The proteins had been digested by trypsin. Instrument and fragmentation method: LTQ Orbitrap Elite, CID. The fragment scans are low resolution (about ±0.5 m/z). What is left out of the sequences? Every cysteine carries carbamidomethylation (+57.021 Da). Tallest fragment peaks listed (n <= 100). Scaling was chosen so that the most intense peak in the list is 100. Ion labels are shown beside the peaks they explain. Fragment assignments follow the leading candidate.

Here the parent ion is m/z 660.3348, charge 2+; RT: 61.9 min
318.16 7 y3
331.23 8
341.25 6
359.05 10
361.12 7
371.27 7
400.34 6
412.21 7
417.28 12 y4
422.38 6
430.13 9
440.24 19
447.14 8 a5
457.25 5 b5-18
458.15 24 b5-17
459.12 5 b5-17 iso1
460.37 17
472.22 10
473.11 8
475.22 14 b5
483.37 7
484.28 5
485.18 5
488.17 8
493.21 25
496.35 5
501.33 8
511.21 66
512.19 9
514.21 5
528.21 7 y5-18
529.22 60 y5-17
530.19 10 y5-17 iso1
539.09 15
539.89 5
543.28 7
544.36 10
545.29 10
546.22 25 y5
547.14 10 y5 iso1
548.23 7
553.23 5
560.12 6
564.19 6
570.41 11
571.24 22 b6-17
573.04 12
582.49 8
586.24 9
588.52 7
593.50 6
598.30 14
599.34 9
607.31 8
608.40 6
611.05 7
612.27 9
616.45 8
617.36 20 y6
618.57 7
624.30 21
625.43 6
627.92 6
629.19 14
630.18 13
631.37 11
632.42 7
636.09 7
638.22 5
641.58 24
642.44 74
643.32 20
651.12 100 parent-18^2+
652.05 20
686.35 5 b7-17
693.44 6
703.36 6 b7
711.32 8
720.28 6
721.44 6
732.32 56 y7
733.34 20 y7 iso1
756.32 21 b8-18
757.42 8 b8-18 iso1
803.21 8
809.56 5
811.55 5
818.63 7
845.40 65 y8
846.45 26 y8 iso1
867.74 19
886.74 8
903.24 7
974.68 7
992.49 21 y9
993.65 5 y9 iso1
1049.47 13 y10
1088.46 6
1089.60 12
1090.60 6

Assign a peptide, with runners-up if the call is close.
VGNGFIDAEVNGK
Certainty: 99%
Alternative assignments: none found

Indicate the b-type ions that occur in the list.
b5 and b7.

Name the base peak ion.
mz=651.12; ion=parent-18^2+; description=the whole peptide after loss of water

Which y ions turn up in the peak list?
y3, y4, y5, y6, y7, y8, y9 and y10.

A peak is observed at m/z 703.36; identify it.
The peak at m/z 703.36 comes from b7, that is, the first 7 residues (VGNGFID), charge 1+.